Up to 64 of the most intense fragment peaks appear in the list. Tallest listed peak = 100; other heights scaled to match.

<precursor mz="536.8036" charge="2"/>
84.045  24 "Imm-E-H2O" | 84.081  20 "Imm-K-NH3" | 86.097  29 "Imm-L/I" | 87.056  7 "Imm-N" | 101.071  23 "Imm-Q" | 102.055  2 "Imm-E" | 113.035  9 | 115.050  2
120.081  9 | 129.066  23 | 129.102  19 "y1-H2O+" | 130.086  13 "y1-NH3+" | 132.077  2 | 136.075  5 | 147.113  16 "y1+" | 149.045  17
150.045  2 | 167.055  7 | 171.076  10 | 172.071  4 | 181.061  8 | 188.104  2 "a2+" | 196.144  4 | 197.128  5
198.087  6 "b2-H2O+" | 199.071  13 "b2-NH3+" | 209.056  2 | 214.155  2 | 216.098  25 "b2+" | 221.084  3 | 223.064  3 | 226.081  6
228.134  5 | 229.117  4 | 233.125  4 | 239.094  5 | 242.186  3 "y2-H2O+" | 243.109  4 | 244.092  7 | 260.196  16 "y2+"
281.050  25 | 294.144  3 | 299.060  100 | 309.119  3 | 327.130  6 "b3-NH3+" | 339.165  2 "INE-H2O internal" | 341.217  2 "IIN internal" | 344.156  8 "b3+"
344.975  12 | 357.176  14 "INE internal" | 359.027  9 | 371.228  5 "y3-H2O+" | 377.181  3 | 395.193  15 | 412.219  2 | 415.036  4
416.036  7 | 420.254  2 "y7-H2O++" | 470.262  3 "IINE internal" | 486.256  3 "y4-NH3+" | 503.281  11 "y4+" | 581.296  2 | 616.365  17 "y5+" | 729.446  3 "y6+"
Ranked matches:
  TNQIINELK | 99%
Modified residues: none | Calculated monoisotopic mass: 1071.5924 Da | Precursor mass error: +0.2 ppm | Bonds covered: 6 of 8 | Species: Priestia megaterium | Precursor neutral mass: 1071.593 Da | Stretches of unproven order: T1-N2, N6-E7

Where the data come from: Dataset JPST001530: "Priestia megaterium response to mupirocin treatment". The sample under study is from Priestia megaterium NBRC 15308 = ATCC 14581. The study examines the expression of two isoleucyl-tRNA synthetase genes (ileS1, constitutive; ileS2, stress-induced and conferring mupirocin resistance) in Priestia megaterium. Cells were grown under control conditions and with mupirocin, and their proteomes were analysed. Proteomic analysis of Priestia megaterium cells on a Q Exactive mass spectrometer. Conditions of this sample: strain: NBRC 15308 (ATCC 14581). The sample was digested using trypsin. The data come from Q Exactive.